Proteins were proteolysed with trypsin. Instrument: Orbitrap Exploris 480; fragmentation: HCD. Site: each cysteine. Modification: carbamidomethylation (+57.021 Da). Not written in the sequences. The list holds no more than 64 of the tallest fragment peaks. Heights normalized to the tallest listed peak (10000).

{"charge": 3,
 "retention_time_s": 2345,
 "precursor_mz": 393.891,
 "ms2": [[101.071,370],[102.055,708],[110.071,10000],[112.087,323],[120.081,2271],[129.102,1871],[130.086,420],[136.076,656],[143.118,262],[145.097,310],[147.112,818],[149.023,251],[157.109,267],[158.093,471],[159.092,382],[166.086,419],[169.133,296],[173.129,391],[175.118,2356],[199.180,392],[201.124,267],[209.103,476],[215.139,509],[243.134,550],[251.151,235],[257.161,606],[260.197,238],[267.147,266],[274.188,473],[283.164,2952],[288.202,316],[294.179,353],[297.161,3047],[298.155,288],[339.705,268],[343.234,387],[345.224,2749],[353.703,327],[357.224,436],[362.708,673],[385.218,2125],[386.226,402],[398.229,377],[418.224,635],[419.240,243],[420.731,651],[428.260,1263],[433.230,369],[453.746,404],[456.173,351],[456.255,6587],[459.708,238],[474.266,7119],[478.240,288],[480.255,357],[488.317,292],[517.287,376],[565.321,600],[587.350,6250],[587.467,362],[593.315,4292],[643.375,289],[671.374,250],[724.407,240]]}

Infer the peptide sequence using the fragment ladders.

The precursor appears at m/z 393.891 with charge 3+; its neutral mass is 1178.651 Da.

y ions in order from the C-terminus, measured from water plus a proton (19.018):
y1 175.118: +156.100 = R
y2 274.188: +99.070 = V
y3 345.224: +71.036 = A
y4 474.266: +129.042 = E
y5 587.350: +113.084 = L/I
y6 724.407: +137.057 = H
Going from the last y ion to the whole peptide (MH+): 455.25 = a gap, left open

b series, read from the N-terminus, starting from a proton (1.007):
b? 385.218: +384.211 = a gap, left open
b? 456.255: +71.037 = A
b? 593.315: +137.060 = H

Combined: {384.211}AHLEAVR. These steps give only the mass of each gap. L = Leu or Ile.

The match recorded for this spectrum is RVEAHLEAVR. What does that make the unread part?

384.211 = RVE (calculated 384.212)
Whole peptide: calculated 1178.652 Da, measured 1178.651.

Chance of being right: 99%
Fragment annotation: y1 = 175.12, y2 = 274.19, y3 = 345.22, y4 = 474.27, y5 = 587.35, y5(2+) = 294.18, y6 = 724.41, y6(2+) = 362.71, y7(2+) = 398.23, b3 = 385.22, b4 = 456.26, b5 = 593.32, b5(2+) = 297.16, b6(2+) = 353.70, b7(2+) = 418.22, b8(2+) = 453.75, y1-18 = 157.11, y1-17 = 158.09, y2-17 = 257.16, b2-17(2+) = 120.08, a3 = 357.22, a4 = 428.26, a5 = 565.32, internal AH = 209.10, internal LE-28 = 215.14, internal LE = 243.13, internal HL = 251.15, imm(E) = 102.06, imm(H) = 110.07, imm(R-17) = 112.09